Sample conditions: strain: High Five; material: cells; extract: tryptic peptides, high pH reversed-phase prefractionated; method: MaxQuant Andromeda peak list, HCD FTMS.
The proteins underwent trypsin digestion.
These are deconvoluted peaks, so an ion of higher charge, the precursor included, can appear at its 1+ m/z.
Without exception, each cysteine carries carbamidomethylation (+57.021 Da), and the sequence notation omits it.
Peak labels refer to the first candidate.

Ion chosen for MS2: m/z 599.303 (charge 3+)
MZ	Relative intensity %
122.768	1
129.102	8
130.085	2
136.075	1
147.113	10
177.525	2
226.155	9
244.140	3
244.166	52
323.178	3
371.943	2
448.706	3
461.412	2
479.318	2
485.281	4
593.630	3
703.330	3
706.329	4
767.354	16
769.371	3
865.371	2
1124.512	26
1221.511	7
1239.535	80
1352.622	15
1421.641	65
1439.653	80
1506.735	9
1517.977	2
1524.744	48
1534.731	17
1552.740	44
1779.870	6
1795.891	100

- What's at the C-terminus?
  Residue: lysine (K).

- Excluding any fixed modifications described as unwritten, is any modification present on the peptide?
  No reportable modification.

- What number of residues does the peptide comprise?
  Residue count: 15.

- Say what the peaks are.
  147.113 -> y1 +K; 244.166 -> y2 +P; 244.140 -> b2 +SR; 767.354 -> b6; 448.706 -> b7^2+ +E; 1124.512 -> b9 +ID; 1239.535 -> b10 +D; 1352.622 -> b11 +I; 1439.653 -> b12 +S; 1552.740 -> b13 +L; 129.102 -> y1-18; 130.085 -> y1-17; 226.155 -> y2-18; 1421.641 -> b12-18; 1534.731 -> b13-18; 1524.744 -> a13; 593.630 -> precursor-17^3+; 1795.891 -> precursor

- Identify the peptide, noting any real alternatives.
  1. SRDRHDEIDDISLPK 99%

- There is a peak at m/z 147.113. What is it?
  What appears at m/z 147.113 is y1, namely the last residue (K), charge 1+.

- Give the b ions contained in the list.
  b2, b6, b7, b9, b10, b11, b12 and b13.

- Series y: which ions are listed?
  y1 and y2.

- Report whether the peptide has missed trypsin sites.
  2 skipped, after R2 and R4.